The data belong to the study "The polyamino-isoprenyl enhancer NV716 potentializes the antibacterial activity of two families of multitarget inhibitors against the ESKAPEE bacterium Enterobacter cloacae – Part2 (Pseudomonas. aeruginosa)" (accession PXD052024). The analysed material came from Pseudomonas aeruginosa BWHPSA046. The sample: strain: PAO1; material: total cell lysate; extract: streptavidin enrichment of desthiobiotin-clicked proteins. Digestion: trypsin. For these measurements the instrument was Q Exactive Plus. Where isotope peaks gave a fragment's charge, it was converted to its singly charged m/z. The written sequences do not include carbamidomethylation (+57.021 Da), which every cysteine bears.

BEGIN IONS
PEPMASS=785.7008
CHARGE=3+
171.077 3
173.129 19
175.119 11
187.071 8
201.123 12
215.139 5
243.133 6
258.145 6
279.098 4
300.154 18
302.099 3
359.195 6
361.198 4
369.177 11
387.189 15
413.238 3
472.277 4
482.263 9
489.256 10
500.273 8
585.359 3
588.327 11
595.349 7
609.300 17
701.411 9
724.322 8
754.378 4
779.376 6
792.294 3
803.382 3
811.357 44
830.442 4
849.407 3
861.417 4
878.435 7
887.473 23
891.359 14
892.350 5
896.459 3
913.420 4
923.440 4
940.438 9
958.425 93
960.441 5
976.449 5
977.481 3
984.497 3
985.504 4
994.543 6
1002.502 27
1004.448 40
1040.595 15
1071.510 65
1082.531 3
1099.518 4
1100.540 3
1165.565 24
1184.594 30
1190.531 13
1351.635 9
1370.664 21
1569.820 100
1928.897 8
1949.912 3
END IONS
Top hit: [Carbamyl]-SM[Oxidation]ADRDGVIWYDGELVQWR, 75%
Measured neutral mass: 2354.081 Da
Peak annotations:
175.12: y1
361.20: y2
489.26: y3
588.33: y4
701.41: y5
887.47: y7
1002.50: y8
1165.57: y9
1351.64: y10
792.29: b7
891.36: b8
1004.45: b9
1190.53: b10
984.50: y8-H2O
976.45: a9
300.15: internal-GEL
302.10: internal-DGE
985.50: y8-H2O 13C